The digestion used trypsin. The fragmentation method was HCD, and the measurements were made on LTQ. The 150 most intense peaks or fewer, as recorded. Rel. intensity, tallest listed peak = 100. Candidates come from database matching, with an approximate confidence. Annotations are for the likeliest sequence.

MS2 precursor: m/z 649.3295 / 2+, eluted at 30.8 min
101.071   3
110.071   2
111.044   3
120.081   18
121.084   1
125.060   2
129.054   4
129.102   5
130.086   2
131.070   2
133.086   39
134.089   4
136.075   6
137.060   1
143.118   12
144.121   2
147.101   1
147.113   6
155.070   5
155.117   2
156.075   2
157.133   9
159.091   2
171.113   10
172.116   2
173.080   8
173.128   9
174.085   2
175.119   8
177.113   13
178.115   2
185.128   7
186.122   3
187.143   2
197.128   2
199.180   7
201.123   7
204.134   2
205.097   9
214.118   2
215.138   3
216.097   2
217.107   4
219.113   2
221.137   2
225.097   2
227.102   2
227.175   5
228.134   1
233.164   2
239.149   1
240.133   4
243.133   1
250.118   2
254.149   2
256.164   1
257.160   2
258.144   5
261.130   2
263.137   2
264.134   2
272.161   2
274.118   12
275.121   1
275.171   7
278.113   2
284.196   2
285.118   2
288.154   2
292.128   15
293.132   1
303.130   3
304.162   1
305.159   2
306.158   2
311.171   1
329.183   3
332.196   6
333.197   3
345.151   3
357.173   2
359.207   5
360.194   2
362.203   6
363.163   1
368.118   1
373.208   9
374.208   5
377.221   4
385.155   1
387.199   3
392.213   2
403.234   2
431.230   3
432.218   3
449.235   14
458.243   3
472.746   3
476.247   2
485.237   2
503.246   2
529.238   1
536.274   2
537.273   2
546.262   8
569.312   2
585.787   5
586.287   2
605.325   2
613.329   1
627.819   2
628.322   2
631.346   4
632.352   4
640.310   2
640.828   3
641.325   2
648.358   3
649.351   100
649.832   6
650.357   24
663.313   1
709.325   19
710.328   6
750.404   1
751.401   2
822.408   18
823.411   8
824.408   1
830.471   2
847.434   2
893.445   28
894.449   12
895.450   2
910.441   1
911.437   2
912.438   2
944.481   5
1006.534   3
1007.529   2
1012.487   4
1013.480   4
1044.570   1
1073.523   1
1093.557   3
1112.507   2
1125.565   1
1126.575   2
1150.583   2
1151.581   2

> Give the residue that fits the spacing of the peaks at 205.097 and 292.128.
The spacing of 87.031 matches serine (S), whose residue mass is 87.032.

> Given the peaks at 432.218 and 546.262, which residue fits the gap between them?
The peaks are 114.044 apart, matching asparagine (N) with residue mass 114.043.

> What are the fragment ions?
y1 175.119 | y2 304.162 | y3 432.218 | y4 546.262 | y5 709.325 | y6 822.408 | y7 893.445 | y8 1006.534 | y9 1093.557 | y10 1150.583 | b2 205.097 | b3 292.128 | b5 476.247 | y4-NH3 529.238 | b3-H2O 274.118 | b4-H2O 387.199 | b5-H2O 458.243 | a3 264.134 | int GSI-H2O 240.133 | int SIA-H2O 254.149 | int GSI 258.144 | int SIA 272.161 | int GSIA 329.183 | immonium Q 101.071 | immonium F 120.081 | immonium Y 136.075 | immonium F isotope 121.084 | b3-H2O isotope 275.121 | b3 isotope 293.132 | y5 isotope 710.328 | y6 isotope 823.411 | y6 2nd isotope 824.408 | y7 isotope 894.449 | y7 2nd isotope 895.450 | y8 isotope 1007.529 | y10 isotope 1151.581

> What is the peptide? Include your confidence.
- FGSIALYNQER - 99%

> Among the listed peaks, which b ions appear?
b2, b3 and b5.

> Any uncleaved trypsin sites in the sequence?
The peptide contains none.

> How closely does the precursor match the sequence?
The m/z calculates to 649.3304, so the error is -1.4 ppm.

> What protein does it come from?
Guanine nucleotide exchange factor SPIKE 1 (SPK1, Q8SAB7), residues 171 to 181; number of other genes with the same peptide: 3.